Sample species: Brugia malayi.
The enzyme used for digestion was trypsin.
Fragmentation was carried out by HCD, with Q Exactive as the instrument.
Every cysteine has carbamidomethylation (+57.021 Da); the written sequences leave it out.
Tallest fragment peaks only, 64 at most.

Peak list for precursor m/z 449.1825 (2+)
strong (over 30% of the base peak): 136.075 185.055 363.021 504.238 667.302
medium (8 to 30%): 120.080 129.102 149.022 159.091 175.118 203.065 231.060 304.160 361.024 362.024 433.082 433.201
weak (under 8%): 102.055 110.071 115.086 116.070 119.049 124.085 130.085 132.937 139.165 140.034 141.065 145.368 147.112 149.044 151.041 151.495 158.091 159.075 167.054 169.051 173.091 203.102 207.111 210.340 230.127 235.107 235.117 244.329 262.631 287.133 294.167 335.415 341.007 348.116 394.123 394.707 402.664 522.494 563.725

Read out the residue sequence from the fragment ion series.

Taking the precursor at m/z 449.1825 with its charge of 2+, we get a neutral mass of 896.350 Da.

y ladder, starting at 19.018 for water plus a proton, read from the C-terminus:
y1 175.118: +156.100 = R
y2 304.160: +129.042 = E
y3 433.201: +129.041 = E
y4 504.238: +71.037 = A
y5 667.302: +163.064 = Y
Intact peptide (MH+) less the final y ion: 230.06 = possibly D + D

b series, N-terminal residue first, counted from a proton (1.007):
b2 231.060: +230.053 = possibly D + D
b3 394.123: +163.063 = Y

The steps fix [230.053]YAEER, where a mass stands for residues that they leave open.

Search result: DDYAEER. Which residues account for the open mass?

230.053: DD, 230.054 by calculation
Its calculated mass is 896.351 Da, and the precursor gives 896.350.

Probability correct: 99%
Fragment matches:
- E immonium, 102.055
- Y immonium, 136.075
- y1-NH3, 158.091
- y1, 175.118
- a2, 203.065
- internal YA-CO, 207.111
- b2, 231.060
- internal YA, 235.107
- y2-NH3, 287.133
- y2, 304.160
- b3, 394.123
- y3, 433.201
- y4, 504.238
- y5, 667.302